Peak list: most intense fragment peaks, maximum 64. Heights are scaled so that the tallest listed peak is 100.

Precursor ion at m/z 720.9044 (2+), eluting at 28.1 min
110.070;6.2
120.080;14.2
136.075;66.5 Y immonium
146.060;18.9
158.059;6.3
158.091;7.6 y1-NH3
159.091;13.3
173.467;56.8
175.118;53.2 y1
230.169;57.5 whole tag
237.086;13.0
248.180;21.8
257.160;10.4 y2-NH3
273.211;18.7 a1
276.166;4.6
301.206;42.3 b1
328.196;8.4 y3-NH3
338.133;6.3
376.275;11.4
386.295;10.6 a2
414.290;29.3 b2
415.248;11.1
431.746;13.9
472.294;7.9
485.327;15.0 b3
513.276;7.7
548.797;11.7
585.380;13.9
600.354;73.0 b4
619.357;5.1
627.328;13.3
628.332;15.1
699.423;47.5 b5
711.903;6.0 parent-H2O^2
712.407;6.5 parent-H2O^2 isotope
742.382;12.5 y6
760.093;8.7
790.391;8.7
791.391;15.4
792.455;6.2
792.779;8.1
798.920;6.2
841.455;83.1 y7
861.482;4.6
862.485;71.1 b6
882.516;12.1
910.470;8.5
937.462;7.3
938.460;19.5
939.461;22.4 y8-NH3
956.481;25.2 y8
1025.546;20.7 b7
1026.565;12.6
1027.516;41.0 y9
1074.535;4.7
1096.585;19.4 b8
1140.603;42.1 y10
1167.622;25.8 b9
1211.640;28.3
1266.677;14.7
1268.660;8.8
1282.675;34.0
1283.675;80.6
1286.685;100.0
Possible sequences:
1. (tmt)-ALADVYYAAVR: almost certain, 99%
Molecular formula: C64[13C]4H106N15[15N]O18
Calculated mass: 1439.7976 Da
Bond coverage: 10 of 10
Source protein: Secretory phospholipase A2 (CTHT_0010400, G0S0L1)
Protein positions: 198-208
Neutral mass: 1439.794 Da

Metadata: Sample organism: Thermochaetoides thermophila. Experimental condition: strain: CGMCC 3.17990; material: mycelium; medium: CCM medium; time: 3 days growth; temperature: 30, 50 and 55 °C mixed in one TMT set; fraction: 17. Digested with trypsin. Acquired on Q Exactive Plus with HCD.